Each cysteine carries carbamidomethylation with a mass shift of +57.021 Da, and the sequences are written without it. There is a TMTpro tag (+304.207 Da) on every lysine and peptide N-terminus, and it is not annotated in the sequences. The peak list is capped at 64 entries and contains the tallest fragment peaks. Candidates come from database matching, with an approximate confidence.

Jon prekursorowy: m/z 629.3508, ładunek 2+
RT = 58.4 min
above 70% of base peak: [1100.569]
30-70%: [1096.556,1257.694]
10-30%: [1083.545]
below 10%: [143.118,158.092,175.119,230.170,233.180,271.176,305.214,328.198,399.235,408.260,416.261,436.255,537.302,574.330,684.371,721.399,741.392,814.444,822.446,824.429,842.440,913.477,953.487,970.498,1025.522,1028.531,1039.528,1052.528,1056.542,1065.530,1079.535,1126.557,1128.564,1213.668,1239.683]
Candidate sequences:
* MTFGTAGLR: confident, 99%
Modifications: only the fixed ones
Molecular formula: C49[13C]7H93N13[15N]2O15S
Calculated mass: 1256.6872 Da
Intensity explained: 33%
Bonds covered: 8 of 8
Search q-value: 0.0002
Protein match: RCG40012, isoform CRA_a (Pgm2l1, A6I6M0)
Protein's organism: Rattus norvegicus
Precursor neutral mass: 1256.687 Da
Fragment matches:
175.119	y1+
416.261	y4+
574.330	y6+
721.399	y7+
822.446	y8+
436.255	b1+
537.302	b2+
684.371	b3+
741.392	b4+
842.440	b5+
913.477	b6+
970.498	b7+
158.092	y1-NH3+
271.176	y2-NH3+
328.198	y3-NH3+
399.235	y4-NH3+
824.429	b5-H2O+
408.260	a1+
814.444	a5+
1257.694	precursor+
305.214	cleaved tag

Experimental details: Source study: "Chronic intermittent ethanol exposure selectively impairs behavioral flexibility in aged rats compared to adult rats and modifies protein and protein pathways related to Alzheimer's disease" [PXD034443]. Sample origin: Rattus norvegicus. Sample conditions: material: hippocampus; time: aged (70 weeks old at start); tmt mix: ethanol gavage and water gavage rats; fraction: 14. enzyme=trypsin. Acquisition was done on Q Exactive HF.